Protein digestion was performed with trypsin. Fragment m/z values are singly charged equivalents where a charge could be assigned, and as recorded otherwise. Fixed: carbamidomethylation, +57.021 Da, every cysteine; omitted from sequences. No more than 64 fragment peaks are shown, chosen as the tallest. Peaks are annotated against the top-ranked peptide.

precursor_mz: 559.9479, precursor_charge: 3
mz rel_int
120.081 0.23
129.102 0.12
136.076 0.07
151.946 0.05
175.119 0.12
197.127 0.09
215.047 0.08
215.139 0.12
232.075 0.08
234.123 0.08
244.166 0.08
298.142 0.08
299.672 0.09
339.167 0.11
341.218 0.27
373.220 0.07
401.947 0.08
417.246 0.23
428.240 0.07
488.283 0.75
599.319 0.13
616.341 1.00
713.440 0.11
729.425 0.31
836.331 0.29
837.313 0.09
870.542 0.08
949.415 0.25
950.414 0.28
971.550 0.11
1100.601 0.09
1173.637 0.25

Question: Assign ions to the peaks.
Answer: y1 175.12, y3 417.25, y4 488.28, y5 616.34, y6 729.43, y8 971.55, y9 1100.60, b2 232.08, b7 836.33, b8 949.42, y5-NH3 599.32, y5-H2O(2+) 299.67, b8 isotope 950.41

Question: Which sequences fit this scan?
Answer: ACSMKEELLQAIER
Probability correct: 0.99
Alternative assignments: none

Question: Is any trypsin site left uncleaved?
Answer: 1 missed: after K5.

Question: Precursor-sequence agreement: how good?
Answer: The calculated m/z is 559.9481, so the error is -0.4 ppm.

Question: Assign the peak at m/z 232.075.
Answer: That peak, m/z 232.075, is b2: the first 2 residues (AC), charge 1+.

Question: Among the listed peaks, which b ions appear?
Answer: b2, b7 and b8.